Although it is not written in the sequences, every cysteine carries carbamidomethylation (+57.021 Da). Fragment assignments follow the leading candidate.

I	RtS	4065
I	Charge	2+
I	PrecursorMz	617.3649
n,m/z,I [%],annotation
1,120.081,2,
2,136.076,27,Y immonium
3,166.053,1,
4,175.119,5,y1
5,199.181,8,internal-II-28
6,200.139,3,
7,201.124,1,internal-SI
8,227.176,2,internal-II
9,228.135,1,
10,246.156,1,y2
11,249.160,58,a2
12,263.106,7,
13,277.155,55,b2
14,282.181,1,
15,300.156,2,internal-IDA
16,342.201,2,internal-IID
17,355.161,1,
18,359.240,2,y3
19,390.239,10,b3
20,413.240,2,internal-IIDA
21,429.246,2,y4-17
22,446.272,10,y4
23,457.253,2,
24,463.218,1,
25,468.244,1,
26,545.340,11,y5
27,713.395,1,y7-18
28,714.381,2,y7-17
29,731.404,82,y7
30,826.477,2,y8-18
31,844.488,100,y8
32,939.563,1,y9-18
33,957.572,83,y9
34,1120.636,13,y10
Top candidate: LYIIDAVSIAR
Conf.: high, 99%
PTMs: none; Elemental formula: C57H96N14O16; Bond coverage: 9 of 10; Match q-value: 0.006; Neutral mass: 1232.715 Da; Residues whose order the peaks leave open: D5-A6

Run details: The peptides come from proteins digested with trypsin. Data acquired on Orbitrap Exploris 480.